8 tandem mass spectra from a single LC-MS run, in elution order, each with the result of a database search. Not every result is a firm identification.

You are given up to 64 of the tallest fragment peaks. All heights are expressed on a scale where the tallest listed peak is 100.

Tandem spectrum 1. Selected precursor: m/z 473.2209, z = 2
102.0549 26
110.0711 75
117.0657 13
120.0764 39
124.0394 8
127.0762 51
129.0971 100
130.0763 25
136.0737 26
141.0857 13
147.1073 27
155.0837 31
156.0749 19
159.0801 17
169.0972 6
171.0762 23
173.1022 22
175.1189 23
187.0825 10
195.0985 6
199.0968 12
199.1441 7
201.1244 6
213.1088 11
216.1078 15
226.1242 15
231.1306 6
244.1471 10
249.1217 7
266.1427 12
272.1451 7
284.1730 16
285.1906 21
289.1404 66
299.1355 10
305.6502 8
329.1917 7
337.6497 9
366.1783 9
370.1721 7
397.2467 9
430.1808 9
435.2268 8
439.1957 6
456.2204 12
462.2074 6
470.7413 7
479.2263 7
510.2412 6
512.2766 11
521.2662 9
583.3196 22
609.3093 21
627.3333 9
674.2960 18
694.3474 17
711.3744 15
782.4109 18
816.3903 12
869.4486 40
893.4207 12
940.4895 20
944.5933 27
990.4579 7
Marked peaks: none
Best match: not identified

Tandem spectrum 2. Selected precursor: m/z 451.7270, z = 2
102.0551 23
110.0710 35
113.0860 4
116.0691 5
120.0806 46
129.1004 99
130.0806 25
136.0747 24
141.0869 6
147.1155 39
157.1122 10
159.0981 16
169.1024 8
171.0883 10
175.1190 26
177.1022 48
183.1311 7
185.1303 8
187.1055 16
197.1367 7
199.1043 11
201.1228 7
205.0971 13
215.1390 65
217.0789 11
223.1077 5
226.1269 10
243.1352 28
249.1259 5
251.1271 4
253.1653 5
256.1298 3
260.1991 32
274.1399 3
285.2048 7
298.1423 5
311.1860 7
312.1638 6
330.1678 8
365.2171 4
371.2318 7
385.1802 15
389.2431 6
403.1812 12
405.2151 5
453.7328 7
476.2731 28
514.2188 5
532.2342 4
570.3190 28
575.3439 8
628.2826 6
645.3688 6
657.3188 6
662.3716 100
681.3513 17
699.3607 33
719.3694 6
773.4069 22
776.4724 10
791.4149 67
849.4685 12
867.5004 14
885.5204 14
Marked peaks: none
Best match: unassigned

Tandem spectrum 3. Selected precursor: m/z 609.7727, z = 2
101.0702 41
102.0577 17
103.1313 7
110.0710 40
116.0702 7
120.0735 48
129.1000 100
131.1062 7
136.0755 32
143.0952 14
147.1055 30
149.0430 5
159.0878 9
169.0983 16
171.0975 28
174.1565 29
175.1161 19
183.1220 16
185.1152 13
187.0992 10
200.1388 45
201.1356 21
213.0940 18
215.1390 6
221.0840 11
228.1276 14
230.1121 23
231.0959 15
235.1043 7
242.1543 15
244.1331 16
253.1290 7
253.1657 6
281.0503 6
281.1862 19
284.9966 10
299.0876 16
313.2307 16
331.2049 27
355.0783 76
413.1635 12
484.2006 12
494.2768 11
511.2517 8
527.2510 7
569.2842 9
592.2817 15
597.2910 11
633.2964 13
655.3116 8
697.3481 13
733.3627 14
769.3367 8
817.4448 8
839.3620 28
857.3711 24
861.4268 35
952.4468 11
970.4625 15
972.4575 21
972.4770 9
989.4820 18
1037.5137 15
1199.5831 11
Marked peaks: none
Best match: unknown

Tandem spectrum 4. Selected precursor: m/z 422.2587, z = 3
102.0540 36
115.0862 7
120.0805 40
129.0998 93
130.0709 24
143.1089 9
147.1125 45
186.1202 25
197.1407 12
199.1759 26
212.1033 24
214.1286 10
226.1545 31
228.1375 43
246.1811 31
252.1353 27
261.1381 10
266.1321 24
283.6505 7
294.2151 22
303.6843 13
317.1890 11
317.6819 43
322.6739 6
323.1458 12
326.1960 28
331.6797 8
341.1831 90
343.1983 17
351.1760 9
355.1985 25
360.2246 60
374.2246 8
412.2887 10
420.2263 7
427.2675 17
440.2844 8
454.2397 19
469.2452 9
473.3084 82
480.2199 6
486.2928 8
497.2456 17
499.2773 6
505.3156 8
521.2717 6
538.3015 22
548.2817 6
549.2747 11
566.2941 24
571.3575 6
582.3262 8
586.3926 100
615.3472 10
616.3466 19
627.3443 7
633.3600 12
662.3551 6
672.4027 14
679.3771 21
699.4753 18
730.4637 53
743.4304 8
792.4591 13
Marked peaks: 147.1125 is y1 +K, 246.1811 is y2 +V, 360.2246 is y3 +N, 473.3084 is y4 +I, 586.3926 is y5 +L, 699.4753 is y6 +L, 226.1545 is b2 +PK, 566.2941 is b5 +PNE, 283.6505 is b5²⁺, 679.3771 is b6 +L, 792.4591 is b7 +L, 343.1983 is y3-NH3, 420.2263 is b4-NH3, 548.2817 is b5-H2O, 662.3551 is b6-NH3, 331.6797 is b6-NH3²⁺, 538.3015 is a5, 440.2844 is internal LINV, 102.0540 is imm(E)
Best match: PKPNELLINVK
Confidence: 0.90
Lower-ranked matches: -
Modifications: none
Elemental formula: C58H101N15O16
Theoretical neutral mass: 1263.7551 Da
Matched intensity: 38%

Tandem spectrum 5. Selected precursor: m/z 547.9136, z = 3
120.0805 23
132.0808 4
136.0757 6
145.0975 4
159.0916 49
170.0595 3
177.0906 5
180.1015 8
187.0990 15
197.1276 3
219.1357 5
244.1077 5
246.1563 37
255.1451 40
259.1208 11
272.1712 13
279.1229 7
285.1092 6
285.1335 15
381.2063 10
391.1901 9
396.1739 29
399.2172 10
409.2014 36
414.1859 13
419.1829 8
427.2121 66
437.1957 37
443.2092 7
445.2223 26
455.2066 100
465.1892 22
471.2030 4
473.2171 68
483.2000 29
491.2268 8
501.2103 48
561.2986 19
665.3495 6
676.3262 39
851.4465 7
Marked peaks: none
Best match: unidentified

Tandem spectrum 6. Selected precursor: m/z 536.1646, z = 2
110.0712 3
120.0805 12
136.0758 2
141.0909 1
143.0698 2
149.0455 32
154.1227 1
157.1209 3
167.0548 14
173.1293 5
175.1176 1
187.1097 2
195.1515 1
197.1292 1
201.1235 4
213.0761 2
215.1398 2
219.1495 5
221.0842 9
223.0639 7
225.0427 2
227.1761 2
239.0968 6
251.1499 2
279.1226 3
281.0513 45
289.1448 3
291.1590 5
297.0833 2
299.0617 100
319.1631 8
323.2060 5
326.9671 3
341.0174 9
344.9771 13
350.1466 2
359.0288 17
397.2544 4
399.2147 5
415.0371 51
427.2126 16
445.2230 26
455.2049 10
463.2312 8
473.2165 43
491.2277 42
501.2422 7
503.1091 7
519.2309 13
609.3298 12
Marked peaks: none
Best match: unidentified

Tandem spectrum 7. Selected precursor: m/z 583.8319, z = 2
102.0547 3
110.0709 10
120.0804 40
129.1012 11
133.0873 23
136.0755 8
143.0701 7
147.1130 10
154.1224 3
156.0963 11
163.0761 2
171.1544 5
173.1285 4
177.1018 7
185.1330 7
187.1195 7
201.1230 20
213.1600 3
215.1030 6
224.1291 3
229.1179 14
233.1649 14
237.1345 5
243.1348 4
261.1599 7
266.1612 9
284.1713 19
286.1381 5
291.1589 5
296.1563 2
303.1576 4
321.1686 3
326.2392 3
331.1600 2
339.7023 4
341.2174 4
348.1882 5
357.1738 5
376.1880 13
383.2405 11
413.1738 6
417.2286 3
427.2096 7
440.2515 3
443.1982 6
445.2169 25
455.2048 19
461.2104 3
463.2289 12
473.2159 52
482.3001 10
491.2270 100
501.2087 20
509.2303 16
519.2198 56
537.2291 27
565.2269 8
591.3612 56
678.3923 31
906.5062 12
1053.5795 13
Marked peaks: none
Best match: no confident match

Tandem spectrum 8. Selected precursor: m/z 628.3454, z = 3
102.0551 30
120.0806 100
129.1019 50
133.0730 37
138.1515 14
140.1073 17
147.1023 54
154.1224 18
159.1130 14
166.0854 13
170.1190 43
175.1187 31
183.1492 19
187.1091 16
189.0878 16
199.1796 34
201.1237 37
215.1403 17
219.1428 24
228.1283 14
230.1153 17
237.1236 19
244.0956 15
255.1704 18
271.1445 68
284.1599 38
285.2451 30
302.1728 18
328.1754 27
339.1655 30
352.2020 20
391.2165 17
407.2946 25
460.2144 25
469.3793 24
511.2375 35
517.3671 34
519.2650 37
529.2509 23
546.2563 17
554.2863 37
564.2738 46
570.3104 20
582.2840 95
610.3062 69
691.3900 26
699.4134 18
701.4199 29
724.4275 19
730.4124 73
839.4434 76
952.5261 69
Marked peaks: none
Best match: no peptide assigned

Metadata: Proteins were cut into peptides with trypsin.